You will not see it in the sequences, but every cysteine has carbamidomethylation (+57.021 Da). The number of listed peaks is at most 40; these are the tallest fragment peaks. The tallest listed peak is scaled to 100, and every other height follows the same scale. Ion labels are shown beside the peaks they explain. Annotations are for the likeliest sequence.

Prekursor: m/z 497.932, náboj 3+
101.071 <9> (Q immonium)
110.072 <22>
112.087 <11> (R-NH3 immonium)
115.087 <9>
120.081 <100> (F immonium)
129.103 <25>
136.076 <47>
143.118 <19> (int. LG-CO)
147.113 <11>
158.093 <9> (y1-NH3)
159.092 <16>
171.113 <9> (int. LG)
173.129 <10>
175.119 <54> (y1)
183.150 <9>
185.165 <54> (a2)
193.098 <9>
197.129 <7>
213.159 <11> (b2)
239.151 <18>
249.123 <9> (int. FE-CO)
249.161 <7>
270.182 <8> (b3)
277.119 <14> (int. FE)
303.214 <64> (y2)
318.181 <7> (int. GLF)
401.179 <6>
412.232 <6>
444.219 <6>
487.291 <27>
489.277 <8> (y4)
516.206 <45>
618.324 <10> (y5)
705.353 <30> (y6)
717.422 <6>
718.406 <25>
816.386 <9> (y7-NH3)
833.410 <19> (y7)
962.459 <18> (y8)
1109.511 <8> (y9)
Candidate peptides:
1. VLGLFEQSEADKR 99%
Mods: none; Chemical formula: C65H106N18O22; Theoretical neutral mass: 1490.7729 Da; Backbone bonds with an ion: 10 of 12; Taxon: Neurospora crassa; Observed mass: 1490.774 Da

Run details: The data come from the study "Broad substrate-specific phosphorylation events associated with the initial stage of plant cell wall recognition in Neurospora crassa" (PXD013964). Taxon: Neurospora crassa. Sample conditions: strain: FGSC 2489; genotype: wild type; medium: Vogel's salts, pre-grown on 2% sucrose; treatment: D-galacturonic acid + L-rhamnose; dose: 1 mM each; time: 2 minute. Cleavage enzyme: trypsin. The instrument was Q Exactive.